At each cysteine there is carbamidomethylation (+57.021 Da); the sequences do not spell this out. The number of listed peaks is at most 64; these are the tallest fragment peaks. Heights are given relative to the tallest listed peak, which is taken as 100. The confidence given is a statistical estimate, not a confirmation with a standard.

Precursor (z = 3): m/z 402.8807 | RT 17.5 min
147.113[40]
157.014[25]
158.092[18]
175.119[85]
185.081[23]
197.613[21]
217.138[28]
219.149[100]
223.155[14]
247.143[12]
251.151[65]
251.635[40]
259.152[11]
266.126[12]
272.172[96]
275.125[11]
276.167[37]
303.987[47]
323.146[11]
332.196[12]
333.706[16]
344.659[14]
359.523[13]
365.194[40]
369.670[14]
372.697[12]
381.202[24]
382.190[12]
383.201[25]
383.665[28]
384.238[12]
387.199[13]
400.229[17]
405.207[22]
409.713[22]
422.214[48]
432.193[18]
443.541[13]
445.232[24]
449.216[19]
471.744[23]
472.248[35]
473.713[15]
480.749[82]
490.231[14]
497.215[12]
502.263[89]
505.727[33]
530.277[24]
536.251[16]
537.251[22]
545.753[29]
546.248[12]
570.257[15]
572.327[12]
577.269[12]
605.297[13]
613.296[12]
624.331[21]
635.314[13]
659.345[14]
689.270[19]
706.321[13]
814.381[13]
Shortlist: {"FVAAGHGKYEK": "99%"}
PTMs: none; Formula: C56H83N15O15; Precursor mass error: +0.8 ppm; Explained intensity: 24%; Cleavages seen: 7 of 10; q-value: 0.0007; Source protein: Lymphocyte specific protein 1 (LSP1, A0AAA9S939); Location: 515-525; Organism: Bos taurus; Neutral mass: 1205.620 Da; Residues the ladder does not order: G7-E10
Labelled peaks: 219.15 = a2, 480.75 = y9²⁺, 147.11 = y1, 445.23 = y8²⁺, 530.28 = y10²⁺, 381.20 = y6²⁺, 471.74 = y9-H2O²⁺, 409.71 = y7²⁺, 624.33 = y5, 247.14 = b2, 266.13 = int(AGH), 323.15 = int(AGHG)

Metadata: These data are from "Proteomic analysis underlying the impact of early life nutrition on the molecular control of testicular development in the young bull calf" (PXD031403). This sample is of Bos taurus origin. Digestion was done with trypsin. The instrument in this experiment was Q Exactive; ions were fragmented by HCD.